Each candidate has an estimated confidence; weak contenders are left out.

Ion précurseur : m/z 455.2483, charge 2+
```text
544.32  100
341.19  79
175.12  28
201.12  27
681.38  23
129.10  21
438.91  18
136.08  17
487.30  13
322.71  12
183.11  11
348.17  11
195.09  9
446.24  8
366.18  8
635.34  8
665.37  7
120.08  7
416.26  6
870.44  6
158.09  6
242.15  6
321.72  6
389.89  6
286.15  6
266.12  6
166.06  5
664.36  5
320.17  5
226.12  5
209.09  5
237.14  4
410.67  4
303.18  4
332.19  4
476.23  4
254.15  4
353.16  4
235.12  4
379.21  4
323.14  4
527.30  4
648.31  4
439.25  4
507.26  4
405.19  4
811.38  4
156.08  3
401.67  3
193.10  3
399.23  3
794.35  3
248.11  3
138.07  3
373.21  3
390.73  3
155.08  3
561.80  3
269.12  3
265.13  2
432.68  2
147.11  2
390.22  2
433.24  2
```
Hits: {"EVHGALQR": "secure"}
Formula: C38H64N14O12; Calculated monoisotopic mass: 908.4828 Da; Share of listed intensity explained: 63%; Bonds covered: 7 of 7; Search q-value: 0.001; Precursor neutral mass: 908.482 Da; Order not fixed by the main ion series: none
Ion assignments: y_1-NH3 (158.09); y_1 (175.12); internal HG (195.09); a_2 (201.12); internal VH (237.14); internal LQ (242.15); internal HGA (266.12); y_2-NH3 (286.15); y_2 (303.18); y_6++ (341.19); b_3-H2O (348.17); b_3 (366.18); internal HGAL (379.21); y_7++ (390.73); y_3-NH3 (399.23); b_4-H2O (405.19); y_3 (416.26); precursor-H2O++ (446.24); b_5-H2O (476.23); y_4 (487.30); y_5-NH3 (527.30); y_5 (544.32); y_6-NH3 (664.36); y_6 (681.38)

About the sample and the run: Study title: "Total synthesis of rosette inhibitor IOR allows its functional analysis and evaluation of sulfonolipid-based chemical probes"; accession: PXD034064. The study examines the function and protein binding partners of the bacterial sulfonolipid IOR-1A, an inhibitor of rosette formation in the choanoflagellate Salpingoeca rosetta. Synthetic photoaffinity IOR probes were applied to live cells or lysates of S. rosetta and of the bacteria Algoriphagus machipongonensis and Echinicola pacifica. After UV crosslinking, probe-bound proteins were enriched and identified by chemical proteomics. Cleavage enzyme: trypsin.